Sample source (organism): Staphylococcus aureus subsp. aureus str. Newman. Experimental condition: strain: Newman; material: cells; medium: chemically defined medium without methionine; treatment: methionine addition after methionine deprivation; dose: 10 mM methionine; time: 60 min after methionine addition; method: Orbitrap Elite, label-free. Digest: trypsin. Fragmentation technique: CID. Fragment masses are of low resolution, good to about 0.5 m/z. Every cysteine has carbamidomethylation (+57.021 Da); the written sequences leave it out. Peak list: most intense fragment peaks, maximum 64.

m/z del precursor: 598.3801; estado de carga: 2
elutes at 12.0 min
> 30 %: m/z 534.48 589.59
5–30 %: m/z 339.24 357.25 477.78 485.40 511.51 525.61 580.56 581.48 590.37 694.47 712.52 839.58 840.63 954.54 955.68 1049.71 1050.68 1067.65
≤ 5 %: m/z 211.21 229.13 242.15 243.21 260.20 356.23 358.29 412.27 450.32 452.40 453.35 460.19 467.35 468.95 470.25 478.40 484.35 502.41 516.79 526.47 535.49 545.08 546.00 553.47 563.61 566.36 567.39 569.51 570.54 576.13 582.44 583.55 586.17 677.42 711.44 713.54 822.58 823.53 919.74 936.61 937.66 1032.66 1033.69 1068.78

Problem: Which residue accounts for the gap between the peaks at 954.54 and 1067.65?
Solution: The peaks are 113.11 apart, matching leucine or isoleucine (L/I) with residue mass 113.08.

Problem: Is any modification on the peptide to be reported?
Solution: No, nothing to report.

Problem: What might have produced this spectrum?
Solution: KLNQINKPLK
Est. probability: 99%

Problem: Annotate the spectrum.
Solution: 589.59: precursor-H2O 2+, 534.48: y9 2+, 839.58: b7, 357.25: y3, 954.54: y8, 712.52: y6, 1049.71: b9, 1067.65: y9, 477.78: y8 2+, 955.68: y8 iso1, 485.40: y4, 711.44: b6, 356.23: b3, 1068.78: y9 iso1, 484.35: b4, 243.21: y2-NH3, 937.66: y8-NH3, 713.54: y6 iso1, 936.61: b8, 1032.66: b9-NH3, 358.29: y3 iso1, 260.20: y2

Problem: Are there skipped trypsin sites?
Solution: The number of missed sites is 1: after K1.